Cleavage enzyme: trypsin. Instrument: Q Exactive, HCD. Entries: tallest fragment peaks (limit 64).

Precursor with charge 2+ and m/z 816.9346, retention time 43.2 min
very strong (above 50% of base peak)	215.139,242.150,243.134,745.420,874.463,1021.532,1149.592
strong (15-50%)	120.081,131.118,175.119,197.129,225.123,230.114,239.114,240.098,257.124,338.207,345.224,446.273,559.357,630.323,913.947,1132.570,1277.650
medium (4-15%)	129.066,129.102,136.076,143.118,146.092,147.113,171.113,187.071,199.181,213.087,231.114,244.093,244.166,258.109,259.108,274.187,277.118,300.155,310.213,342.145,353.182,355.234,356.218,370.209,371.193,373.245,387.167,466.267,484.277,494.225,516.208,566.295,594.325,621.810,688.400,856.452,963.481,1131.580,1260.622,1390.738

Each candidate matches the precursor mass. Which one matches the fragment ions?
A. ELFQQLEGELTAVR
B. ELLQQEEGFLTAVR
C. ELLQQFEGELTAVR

Option C.

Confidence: 99%
Peak annotations:
m/z 175.119: y1
m/z 274.187: y2
m/z 345.224: y3
m/z 446.273: y4
m/z 559.357: y5
m/z 688.400: y6
m/z 745.420: y7
m/z 874.463: y8
m/z 1021.532: y9
m/z 1149.592: y10
m/z 1277.650: y11
m/z 1390.738: y12
m/z 243.134: b2
m/z 356.218: b3
m/z 484.277: b4
m/z 856.452: y8-H2O
m/z 1131.580: y10-H2O
m/z 1132.570: y10-NH3
m/z 566.295: y10-H2O^2
m/z 1260.622: y11-NH3
m/z 630.323: y11-H2O^2
m/z 225.123: b2-H2O
m/z 338.207: b3-H2O
m/z 466.267: b4-H2O
m/z 594.325: b5-H2O
m/z 215.139: a2
m/z 143.118: internal AV-CO
m/z 171.113: internal AV
m/z 187.071: internal EG
m/z 242.150: internal LQ
m/z 257.124: internal QQ
m/z 259.108: internal FE-H2O
m/z 277.118: internal FE
m/z 300.155: internal GEL
m/z 355.234: internal LLQ
m/z 370.209: internal LQQ
m/z 120.081: F immonium